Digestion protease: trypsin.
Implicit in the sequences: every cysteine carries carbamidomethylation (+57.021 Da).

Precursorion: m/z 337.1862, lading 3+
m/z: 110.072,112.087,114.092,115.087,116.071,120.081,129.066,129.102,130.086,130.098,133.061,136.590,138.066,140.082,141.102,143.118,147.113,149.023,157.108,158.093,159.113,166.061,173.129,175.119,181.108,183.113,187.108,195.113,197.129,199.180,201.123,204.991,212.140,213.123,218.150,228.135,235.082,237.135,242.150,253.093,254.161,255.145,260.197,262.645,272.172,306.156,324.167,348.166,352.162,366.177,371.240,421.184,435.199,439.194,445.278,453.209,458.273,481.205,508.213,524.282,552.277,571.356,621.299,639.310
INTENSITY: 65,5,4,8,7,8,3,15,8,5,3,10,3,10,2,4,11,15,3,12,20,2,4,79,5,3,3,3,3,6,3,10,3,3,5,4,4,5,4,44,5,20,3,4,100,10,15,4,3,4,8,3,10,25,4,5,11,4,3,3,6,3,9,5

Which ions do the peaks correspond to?
272.17 = y2 | 175.12 = y1 | 110.07 = immonium H | 253.09 = int(HD) | 439.19 = b4 | 255.15 = y2-NH3 | 159.11 = a2 | 324.17 = b3 | 158.09 = y1-NH3 | 458.27 = y4 | 136.59 = y2^2 | 306.16 = b3-H2O | 621.30 = b6-H2O | 371.24 = y3 | 552.28 = b5 | 112.09 = immonium R-NH3 | 237.14 = int(VH) | 639.31 = b6 | 254.16 = y2-H2O | 453.21 = int(HDLS) | 366.18 = int(HDL) | 173.13 = int(LS-CO) | 524.28 = a5 | 421.18 = b4-H2O | 197.13 = int(VP) | 352.16 = int(VHD) | 201.12 = int(LS) | 187.11 = b2 | 571.36 = y5 | 157.11 = y1-H2O | 183.11 = int(LS-H2O)

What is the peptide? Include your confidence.
SVHDLSVPR 99%